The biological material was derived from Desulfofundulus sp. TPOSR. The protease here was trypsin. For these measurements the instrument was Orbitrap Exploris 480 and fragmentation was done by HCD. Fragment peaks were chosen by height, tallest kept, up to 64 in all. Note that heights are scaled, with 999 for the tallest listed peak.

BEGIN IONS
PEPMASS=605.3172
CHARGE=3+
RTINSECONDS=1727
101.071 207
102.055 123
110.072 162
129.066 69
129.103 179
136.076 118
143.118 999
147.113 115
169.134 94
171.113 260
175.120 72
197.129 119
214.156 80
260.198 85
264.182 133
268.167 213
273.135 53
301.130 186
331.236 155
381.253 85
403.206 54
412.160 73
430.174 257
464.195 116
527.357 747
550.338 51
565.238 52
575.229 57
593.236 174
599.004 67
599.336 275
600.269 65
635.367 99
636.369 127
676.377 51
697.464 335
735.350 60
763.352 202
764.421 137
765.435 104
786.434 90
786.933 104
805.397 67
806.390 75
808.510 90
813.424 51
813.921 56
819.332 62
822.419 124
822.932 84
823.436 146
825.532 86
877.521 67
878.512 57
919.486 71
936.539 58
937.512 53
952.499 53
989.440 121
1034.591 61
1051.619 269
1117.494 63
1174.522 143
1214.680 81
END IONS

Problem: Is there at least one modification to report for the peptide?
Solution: No, there is none to report.

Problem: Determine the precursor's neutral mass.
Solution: M = (m/z − 1.00728) × 3 = 1812.930 Da.

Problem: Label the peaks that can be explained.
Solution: 147.113 -> y_1, 260.198 -> y_2, 331.236 -> y_3, 527.357 -> y_5, 264.182 -> y_5^2, 697.464 -> y_7, 1051.619 -> y_10, 1214.680 -> y_11, 676.377 -> y_12^2, 171.113 -> b_2, 763.352 -> b_6, 989.440 -> b_8, 1117.494 -> b_9, 1174.522 -> b_10, 129.103 -> y_1-H2O, 1034.591 -> y_10-NH3, 599.336 -> y_11-NH3^2, 813.424 -> y_14-H2O^2, 813.921 -> y_14-NH3^2, 143.118 -> a_2, 735.350 -> a_6, 169.134 -> int PV-CO, 197.129 -> int PV, 268.167 -> int GLP, 273.135 -> int YH-CO, 301.130 -> int YH, 381.253 -> int LPVA, 430.174 -> int EYH, 464.195 -> int YHY, 593.236 -> int EYHY, 101.071 -> immonium Q, 102.055 -> immonium E, 110.072 -> immonium H, 136.076 -> immonium Y

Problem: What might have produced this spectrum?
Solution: GLEYHYPEQGLPVALK
How sure: fairly confident

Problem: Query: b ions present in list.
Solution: b2, b6, b8, b9 and b10.